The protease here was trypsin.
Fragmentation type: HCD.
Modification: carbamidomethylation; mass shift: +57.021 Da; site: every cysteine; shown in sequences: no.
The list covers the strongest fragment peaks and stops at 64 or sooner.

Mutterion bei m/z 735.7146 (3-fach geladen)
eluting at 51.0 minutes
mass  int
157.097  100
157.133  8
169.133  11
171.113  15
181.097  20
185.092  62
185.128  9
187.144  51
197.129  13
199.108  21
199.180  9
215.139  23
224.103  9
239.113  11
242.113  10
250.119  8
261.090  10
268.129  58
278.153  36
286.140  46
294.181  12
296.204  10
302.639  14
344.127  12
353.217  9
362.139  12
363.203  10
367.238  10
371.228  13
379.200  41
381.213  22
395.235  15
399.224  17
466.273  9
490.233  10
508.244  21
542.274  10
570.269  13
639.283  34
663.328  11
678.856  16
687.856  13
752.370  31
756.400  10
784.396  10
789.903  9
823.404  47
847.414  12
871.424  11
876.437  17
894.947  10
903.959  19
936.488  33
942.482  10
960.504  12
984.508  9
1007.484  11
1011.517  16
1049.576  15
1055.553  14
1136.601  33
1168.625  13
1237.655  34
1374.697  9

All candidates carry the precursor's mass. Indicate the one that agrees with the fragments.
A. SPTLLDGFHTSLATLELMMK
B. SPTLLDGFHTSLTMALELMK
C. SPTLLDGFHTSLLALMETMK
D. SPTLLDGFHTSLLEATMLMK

Candidate C: SPTLLDGFHTSLLALMETMK.

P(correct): 0.99
Ion assignments:
* 278.153 = y2
* 379.200 = y3
* 508.244 = y4
* 639.283 = y5
* 752.370 = y6
* 823.404 = y7
* 936.488 = y8
* 1049.576 = y9
* 1136.601 = y10
* 1237.655 = y11
* 1374.697 = y12
* 687.856 = y12²⁺
* 789.903 = y14²⁺
* 847.414 = y15²⁺
* 903.959 = y16²⁺
* 960.504 = y17²⁺
* 185.092 = b2
* 286.140 = b3
* 399.224 = b4
* 181.097 = y3-H2O²⁺
* 490.233 = y4-H2O
* 678.856 = y12-H2O²⁺
* 894.947 = y16-H2O²⁺
* 268.129 = b3-H2O
* 381.213 = b4-H2O
* 157.097 = a2
* 371.228 = a4
* 157.133 = internal-LA-CO
* 171.113 = internal-PT-CO
* 185.128 = internal-LA
* 187.144 = internal-TL-CO
* 197.129 = internal-TL-H2O
* 199.108 = internal-PT
* 215.139 = internal-TL
* 239.113 = internal-HT
* 261.090 = internal-ME
* 344.127 = internal-MET-H2O
* 362.139 = internal-MET